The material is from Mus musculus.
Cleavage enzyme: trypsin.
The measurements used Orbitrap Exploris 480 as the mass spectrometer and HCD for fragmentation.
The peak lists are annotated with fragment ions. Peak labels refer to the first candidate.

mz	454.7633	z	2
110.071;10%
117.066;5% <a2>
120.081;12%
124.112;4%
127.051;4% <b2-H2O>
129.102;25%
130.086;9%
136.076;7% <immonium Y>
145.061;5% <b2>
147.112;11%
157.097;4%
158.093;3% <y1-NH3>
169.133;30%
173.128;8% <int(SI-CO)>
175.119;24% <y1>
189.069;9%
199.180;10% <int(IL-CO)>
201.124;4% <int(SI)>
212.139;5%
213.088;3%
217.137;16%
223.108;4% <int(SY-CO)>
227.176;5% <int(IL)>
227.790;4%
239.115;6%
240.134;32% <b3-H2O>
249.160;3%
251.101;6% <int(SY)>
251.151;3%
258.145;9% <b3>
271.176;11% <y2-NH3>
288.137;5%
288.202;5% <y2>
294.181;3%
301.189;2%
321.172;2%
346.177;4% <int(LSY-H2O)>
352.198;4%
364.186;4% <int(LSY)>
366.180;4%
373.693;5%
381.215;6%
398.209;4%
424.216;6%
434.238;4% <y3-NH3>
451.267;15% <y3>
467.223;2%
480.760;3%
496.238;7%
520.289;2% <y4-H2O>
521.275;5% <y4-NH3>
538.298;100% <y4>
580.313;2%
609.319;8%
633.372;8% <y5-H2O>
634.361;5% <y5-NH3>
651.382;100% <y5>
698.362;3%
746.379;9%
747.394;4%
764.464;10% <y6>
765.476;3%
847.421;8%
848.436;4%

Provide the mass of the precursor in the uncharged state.
907.512 Da, where the mass equals 2 times (m/z − 1.00728).

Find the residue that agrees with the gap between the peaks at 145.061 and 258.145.
The gap amounts to 113.084; the matching residue is leucine or isoleucine (L/I) at residue mass 113.084.

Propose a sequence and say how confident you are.
GSILSYLR
How sure: very strong, 99%